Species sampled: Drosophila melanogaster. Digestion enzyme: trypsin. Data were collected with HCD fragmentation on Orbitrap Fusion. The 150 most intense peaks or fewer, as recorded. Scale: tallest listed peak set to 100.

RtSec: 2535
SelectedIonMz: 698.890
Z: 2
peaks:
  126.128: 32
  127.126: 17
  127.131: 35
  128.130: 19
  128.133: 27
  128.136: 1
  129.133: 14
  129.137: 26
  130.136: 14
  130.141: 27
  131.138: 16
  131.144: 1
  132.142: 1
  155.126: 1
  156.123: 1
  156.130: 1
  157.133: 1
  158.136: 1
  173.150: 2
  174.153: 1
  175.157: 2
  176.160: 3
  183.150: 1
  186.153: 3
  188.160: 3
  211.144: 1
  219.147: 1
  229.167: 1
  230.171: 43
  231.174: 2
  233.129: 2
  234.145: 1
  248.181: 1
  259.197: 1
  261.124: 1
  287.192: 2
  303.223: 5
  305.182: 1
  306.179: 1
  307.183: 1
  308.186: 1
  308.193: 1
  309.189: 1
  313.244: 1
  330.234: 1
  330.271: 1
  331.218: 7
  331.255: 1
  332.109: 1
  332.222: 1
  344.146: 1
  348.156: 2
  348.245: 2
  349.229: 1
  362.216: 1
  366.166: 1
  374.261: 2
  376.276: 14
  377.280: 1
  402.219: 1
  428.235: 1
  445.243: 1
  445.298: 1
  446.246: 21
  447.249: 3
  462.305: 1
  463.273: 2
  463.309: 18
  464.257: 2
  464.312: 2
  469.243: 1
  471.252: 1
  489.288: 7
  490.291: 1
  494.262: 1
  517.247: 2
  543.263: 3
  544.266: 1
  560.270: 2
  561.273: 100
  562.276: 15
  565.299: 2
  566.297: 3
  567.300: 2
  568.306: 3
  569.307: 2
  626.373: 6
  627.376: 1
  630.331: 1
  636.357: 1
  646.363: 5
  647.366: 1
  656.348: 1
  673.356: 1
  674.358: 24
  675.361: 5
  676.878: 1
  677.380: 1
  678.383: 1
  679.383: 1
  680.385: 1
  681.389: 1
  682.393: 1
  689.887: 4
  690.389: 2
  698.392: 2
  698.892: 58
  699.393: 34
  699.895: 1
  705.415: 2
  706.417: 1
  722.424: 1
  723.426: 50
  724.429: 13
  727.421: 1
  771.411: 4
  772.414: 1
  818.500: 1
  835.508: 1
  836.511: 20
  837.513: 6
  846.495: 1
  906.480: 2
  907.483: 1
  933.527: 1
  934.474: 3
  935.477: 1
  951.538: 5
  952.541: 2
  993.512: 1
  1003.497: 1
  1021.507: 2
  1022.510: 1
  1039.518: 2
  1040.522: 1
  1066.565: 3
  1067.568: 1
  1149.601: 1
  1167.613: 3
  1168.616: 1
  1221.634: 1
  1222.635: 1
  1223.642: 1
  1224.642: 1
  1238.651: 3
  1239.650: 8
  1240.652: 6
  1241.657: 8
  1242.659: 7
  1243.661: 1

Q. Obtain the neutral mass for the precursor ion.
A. Take the m/z, subtract 1.00728, multiply what remains by 2, and you get 1395.765 Da.

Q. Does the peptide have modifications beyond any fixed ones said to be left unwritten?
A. Yes. On the peptide: a TMT 6/10/11-plex tag on the N-terminus and a TMT 6/10/11-plex tag on K8.

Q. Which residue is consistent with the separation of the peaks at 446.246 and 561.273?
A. Gap of 115.027 observed, consistent with residue mass 115.027 for aspartate (D).

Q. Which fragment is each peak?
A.
376.276,y1 +K(+229.16)
463.309,y2 +S
626.373,y3 +Y
723.426,y4 +P
362.216,y4++
836.511,y5 +L
951.538,y6 +D
1066.565,y7 +D
331.218,b1 +(+229.16)-T
446.246,b2 +D
561.273,b3 +D
674.358,b4 +L
771.411,b5 +P
934.474,b6 +Y
1021.507,b7 +S
445.298,y2-H2O
705.415,y4-H2O
818.500,y5-H2O
933.527,y6-H2O
428.235,b2-H2O
543.263,b3-H2O
656.348,b4-H2O
1003.497,b7-H2O
303.223,a1
646.363,a4
906.480,a6
993.512,a7
689.887,parent-H2O++
698.892,parent++
183.150,int(LP-CO)
211.144,int(LP)
233.129,int(PY-CO)
261.124,int(PY)
344.146,int(DDL)
348.156,int(PYS)
230.171,whole tag
126.128,tag reporter
127.126,tag reporter
127.131,tag reporter
128.130,tag reporter
128.133,tag reporter
128.136,tag reporter
129.133,tag reporter
129.137,tag reporter
130.136,tag reporter
130.141,tag reporter
131.138,tag reporter
131.144,tag reporter
132.142,tag reporter M+1
231.174,whole tag M+1
332.222,b1 M+1
377.280,y1 M+1
447.249,b2 M+1
464.312,y2 M+1
544.266,b3-H2O M+1
562.276,b3 M+1
627.376,y3 M+1
647.366,a4 M+1
675.361,b4 M+1
690.389,parent-H2O++ M+1
699.393,parent++ M+1
699.895,parent++ M+2
706.417,y4-H2O M+1
724.429,y4 M+1
772.414,b5 M+1
837.513,y5 M+1
907.483,a6 M+1
935.477,b6 M+1
952.541,y6 M+1
1022.510,b7 M+1
1067.568,y7 M+1

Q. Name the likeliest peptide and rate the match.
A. (+229.16)-TDDLPYSK(+229.16) - 0.99

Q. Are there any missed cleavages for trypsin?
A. No missed cleavages.